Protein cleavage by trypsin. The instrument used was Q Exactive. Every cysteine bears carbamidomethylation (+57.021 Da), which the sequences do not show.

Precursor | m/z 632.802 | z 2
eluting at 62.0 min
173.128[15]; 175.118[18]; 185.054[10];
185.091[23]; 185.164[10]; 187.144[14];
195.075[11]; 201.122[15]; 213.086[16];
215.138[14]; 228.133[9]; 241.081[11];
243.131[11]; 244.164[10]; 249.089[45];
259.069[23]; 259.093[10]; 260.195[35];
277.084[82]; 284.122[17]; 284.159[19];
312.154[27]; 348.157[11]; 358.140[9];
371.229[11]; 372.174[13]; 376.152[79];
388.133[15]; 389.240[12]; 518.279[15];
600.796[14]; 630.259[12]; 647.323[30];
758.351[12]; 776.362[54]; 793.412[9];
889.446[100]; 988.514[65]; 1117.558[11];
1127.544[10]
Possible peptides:
1. M(+15.99)EVLEEEELK (very high)
Formula: C53H89N11O22S; Theoretical neutral mass: 1263.5904 Da; Precursor neutral mass: 1263.589 Da; Order not fixed by the main ion series: L9-K10
Peak annotations: 213.086 = b2-CH4SO | 215.138 = internal-LE-CO | 241.081 = internal-EE-H2O | 243.131 = internal-LE | 249.089 = a2 | 259.093 = internal-EE | 260.195 = y2 | 277.084 = b2 | 312.154 = b3-CH4SO | 348.157 = a3 | 358.140 = b3-H2O | 371.229 = y3-H2O | 372.174 = internal-LEE | 376.152 = b3 | 388.133 = internal-EEE | 389.240 = y3 | 518.279 = y4 | 600.796 = p-CH4SO^2 | 647.323 = y5 | 758.351 = y6-H2O | 776.362 = y6 | 889.446 = y7 | 988.514 = y8 | 1117.558 = y9